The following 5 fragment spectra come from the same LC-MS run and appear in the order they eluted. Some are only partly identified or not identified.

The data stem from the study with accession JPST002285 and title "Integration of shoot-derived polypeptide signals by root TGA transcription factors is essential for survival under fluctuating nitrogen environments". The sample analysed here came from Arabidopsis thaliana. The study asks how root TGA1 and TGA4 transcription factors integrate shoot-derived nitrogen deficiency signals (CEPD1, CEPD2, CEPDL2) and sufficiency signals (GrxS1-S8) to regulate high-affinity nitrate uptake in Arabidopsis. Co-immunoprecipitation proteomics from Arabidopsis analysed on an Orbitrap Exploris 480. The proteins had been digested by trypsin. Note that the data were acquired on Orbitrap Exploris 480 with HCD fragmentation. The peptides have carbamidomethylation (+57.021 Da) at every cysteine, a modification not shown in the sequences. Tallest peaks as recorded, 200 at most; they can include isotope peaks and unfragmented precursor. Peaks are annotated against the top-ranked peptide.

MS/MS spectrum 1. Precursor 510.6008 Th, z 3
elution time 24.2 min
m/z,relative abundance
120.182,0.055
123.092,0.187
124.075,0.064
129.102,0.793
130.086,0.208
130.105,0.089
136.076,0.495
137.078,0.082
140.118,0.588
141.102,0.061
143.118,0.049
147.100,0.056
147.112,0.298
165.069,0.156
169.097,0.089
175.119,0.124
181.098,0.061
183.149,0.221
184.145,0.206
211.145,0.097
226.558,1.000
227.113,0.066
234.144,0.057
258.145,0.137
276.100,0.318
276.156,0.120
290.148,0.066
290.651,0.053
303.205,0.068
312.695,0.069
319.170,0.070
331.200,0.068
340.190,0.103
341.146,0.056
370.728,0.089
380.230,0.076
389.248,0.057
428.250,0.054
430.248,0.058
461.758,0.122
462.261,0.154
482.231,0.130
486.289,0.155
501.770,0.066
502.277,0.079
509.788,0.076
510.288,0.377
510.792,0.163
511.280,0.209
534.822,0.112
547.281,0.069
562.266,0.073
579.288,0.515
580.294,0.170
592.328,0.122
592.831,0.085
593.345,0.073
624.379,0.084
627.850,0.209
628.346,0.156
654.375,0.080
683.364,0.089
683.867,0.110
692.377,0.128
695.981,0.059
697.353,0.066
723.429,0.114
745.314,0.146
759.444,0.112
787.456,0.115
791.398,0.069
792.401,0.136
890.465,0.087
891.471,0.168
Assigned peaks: imm. Y = 136.076; imm. Y+i = 137.078; y1 = 175.119; y5²⁺ = 290.148; y5²⁺+i = 290.651; b5²⁺ = 312.695; y3 = 319.170; y4 = 482.231; y5-NH3 = 562.266; y5 = 579.288; y5+i = 580.294; b5 = 624.379; b6 = 787.456
Proposed sequence: KRIPEYYPYGSR at M+1 (strong)
Theoretical neutral mass: 1527.7834 Da | Intensity explained: 18%

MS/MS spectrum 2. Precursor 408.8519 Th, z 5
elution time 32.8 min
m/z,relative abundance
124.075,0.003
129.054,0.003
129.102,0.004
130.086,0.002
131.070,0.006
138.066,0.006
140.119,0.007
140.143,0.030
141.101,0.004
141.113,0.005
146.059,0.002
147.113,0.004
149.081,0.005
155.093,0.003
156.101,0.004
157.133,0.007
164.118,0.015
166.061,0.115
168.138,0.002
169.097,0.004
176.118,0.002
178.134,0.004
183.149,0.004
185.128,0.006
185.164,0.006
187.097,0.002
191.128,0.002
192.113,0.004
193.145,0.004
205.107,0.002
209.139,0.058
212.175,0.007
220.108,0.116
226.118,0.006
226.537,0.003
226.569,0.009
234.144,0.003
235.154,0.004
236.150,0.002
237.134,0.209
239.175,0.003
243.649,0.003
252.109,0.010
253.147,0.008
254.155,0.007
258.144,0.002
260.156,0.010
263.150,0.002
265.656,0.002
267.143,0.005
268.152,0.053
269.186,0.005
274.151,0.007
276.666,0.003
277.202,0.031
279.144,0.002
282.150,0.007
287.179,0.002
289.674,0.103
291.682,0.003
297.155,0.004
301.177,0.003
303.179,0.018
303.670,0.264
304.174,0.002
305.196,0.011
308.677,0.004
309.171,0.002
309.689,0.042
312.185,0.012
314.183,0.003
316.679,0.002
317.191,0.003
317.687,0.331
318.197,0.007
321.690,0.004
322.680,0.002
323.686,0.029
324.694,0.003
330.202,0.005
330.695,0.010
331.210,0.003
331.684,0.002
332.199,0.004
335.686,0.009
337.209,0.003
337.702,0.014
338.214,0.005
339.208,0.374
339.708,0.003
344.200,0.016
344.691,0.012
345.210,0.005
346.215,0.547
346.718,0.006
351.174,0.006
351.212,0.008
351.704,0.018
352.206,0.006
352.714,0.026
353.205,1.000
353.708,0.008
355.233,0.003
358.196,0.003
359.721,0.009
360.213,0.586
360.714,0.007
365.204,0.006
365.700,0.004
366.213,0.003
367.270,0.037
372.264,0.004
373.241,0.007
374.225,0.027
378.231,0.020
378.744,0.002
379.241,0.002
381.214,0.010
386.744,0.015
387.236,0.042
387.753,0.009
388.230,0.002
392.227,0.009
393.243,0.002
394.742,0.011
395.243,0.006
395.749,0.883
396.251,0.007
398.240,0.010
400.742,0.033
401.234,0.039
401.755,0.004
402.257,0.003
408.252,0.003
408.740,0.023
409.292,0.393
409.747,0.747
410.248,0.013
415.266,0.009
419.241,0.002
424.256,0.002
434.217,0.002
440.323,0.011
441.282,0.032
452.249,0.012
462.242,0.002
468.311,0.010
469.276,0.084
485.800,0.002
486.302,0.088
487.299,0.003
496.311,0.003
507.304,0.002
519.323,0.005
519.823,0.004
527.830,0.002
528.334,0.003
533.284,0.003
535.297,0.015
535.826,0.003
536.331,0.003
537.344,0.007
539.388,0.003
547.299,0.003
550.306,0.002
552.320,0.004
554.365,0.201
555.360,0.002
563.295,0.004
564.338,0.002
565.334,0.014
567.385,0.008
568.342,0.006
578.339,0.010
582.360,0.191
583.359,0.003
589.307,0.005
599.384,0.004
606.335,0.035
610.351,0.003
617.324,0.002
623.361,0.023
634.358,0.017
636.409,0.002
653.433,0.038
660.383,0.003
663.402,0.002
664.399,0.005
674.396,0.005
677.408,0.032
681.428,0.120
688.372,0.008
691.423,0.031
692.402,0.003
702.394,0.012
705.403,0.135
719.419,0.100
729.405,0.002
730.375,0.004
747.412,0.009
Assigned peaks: no ion series assigned
Proposed sequence: unknown

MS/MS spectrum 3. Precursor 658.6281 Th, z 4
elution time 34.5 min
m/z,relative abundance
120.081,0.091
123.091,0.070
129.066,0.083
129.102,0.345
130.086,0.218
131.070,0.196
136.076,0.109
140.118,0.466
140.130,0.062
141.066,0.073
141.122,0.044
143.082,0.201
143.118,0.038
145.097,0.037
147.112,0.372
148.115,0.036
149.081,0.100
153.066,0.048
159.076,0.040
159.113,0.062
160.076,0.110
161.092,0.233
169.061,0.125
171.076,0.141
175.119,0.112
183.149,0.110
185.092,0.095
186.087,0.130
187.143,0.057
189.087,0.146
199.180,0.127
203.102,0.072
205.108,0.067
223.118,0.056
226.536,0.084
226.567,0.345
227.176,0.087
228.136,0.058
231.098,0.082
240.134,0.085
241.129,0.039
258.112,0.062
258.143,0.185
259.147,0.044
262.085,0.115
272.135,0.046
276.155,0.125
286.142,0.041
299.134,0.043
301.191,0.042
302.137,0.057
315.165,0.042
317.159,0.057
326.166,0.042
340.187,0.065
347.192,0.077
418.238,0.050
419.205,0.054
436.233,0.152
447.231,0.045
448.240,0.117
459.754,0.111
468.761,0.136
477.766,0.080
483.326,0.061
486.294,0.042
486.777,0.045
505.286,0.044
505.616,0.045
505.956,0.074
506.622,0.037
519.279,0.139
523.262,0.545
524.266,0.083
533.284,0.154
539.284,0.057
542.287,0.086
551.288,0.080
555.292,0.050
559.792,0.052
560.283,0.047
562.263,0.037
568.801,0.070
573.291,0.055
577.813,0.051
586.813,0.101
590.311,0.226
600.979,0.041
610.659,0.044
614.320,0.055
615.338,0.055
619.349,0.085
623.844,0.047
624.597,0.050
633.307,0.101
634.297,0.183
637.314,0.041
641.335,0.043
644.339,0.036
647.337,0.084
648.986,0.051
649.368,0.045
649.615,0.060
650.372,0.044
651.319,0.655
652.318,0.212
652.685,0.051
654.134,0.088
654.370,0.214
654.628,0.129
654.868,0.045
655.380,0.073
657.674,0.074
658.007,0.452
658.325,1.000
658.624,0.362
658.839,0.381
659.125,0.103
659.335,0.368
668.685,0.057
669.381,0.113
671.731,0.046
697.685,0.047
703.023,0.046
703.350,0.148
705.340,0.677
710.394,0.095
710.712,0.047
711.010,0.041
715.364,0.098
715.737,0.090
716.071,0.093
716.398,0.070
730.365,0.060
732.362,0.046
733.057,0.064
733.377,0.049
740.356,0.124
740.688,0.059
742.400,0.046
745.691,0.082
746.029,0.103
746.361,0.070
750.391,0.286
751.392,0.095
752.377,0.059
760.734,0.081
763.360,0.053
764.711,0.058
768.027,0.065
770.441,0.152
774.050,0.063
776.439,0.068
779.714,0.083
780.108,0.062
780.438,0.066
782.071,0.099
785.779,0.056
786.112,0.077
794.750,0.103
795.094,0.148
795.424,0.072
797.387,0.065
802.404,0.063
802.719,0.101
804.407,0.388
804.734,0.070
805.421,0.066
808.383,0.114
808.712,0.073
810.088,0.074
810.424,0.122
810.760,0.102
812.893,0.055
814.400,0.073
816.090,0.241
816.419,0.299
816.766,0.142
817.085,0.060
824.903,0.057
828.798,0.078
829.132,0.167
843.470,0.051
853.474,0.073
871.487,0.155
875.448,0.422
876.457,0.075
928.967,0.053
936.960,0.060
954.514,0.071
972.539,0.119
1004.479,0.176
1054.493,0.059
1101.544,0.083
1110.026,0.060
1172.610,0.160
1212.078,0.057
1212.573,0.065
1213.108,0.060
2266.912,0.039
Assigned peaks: no ion series assigned
Proposed sequence: none found

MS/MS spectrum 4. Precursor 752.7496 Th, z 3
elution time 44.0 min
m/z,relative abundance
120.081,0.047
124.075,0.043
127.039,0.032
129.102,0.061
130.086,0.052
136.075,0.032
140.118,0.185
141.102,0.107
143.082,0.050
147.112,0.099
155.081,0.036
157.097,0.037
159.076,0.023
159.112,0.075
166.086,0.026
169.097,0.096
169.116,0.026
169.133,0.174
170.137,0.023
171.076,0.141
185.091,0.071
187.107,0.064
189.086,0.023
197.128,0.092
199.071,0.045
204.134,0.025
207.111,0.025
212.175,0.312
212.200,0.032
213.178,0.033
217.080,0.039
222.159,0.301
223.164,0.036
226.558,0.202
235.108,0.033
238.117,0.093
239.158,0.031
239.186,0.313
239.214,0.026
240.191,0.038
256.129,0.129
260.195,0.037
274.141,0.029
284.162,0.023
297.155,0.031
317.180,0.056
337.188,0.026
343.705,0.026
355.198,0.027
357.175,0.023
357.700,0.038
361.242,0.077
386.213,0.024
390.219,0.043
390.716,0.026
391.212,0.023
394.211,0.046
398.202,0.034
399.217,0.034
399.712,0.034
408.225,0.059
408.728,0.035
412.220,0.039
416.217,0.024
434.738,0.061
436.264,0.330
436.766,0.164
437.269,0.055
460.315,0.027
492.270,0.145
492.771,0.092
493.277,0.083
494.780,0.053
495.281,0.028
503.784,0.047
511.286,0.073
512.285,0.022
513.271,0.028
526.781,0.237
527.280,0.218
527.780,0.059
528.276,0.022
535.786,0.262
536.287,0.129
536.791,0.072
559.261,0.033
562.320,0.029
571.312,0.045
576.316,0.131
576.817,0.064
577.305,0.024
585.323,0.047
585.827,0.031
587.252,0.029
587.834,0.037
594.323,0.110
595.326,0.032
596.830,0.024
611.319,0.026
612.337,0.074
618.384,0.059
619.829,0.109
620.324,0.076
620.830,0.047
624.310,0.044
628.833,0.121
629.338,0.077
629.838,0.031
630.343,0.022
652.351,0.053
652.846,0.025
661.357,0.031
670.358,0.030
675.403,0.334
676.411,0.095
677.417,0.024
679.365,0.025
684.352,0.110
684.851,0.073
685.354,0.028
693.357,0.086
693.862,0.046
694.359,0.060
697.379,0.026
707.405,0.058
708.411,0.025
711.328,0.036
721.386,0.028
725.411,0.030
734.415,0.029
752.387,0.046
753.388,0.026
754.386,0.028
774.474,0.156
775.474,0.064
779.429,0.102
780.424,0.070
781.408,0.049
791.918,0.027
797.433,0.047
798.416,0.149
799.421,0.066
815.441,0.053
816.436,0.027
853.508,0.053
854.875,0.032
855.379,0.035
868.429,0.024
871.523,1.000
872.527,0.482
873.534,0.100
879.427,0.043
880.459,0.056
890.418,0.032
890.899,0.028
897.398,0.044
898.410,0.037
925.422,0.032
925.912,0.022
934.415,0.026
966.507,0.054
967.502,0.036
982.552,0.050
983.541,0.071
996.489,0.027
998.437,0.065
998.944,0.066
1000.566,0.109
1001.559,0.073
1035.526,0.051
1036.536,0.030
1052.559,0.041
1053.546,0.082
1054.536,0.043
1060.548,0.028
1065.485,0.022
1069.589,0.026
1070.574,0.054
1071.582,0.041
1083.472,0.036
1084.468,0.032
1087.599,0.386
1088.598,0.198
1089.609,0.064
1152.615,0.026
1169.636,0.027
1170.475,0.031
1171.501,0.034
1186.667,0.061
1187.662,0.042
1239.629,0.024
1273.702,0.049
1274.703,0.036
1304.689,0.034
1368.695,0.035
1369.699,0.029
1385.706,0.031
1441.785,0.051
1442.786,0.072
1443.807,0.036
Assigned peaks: imm. F = 120.081; y1-H2O = 129.102; y1-NH3 = 130.086; y1 = 147.112; a2 = 207.111; b2 = 235.108; y2 = 260.195; int. SPNL = 412.220; y8²⁺ = 436.264; y8²⁺+i = 436.766; y8²⁺+2i = 437.269; y9-NH3²⁺ = 492.270; y9-NH3²⁺+i = 492.771; y9-NH3²⁺+2i = 493.277; b12-H2O²⁺ = 619.829; b12²⁺ = 628.833; b12²⁺+i = 629.338; b12²⁺+2i = 629.838; b12²⁺+3i = 630.343; b13-H2O²⁺ = 684.352; b13-H2O²⁺+i = 684.851; b13-H2O²⁺+2i = 685.354; b13²⁺ = 693.357; b13²⁺+i = 693.862; b13²⁺+2i = 694.359; b15-H2O²⁺ = 797.433; y8-H2O = 853.508; y8 = 871.523; y8+i = 872.527; y8+2i = 873.534; y9-H2O = 982.552; y9-NH3 = 983.541; y9 = 1000.566; b12-NH3 = 1239.629; b13 = 1385.706
Proposed sequence: SFGPLPTLRTEGEILSSPNLK (weak)

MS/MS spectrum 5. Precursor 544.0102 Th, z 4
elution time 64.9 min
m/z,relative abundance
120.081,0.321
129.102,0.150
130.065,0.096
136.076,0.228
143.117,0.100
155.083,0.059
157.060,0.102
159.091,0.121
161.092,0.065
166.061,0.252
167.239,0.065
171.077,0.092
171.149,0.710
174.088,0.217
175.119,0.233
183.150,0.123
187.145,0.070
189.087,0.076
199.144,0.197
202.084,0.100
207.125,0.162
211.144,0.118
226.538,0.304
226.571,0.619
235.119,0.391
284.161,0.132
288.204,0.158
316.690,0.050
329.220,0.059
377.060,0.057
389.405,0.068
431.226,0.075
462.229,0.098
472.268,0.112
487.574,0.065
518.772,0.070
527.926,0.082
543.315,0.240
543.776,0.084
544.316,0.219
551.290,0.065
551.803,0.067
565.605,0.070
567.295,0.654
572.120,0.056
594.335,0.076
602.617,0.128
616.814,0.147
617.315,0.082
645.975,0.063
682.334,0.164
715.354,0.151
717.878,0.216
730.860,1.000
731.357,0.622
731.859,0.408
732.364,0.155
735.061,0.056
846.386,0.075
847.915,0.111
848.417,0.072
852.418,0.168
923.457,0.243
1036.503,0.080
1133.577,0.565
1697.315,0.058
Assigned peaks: imm. F = 120.081; imm. W = 159.091; a2 = 174.088; y1 = 175.119; b2 = 202.084; y12³⁺ = 487.574; y9²⁺ = 551.290; y10²⁺ = 616.814; y10²⁺+i = 617.315; y11²⁺ = 682.334; y12²⁺ = 730.860; y12²⁺+i = 731.357; y12²⁺+2i = 731.859; y12²⁺+3i = 732.364; y14²⁺ = 847.915; y14²⁺+i = 848.417
Proposed sequence: NSFEPHPMMAEAWEALRR at M+1 (strong)
Theoretical neutral mass: 2171.0041 Da | Intensity explained: 32%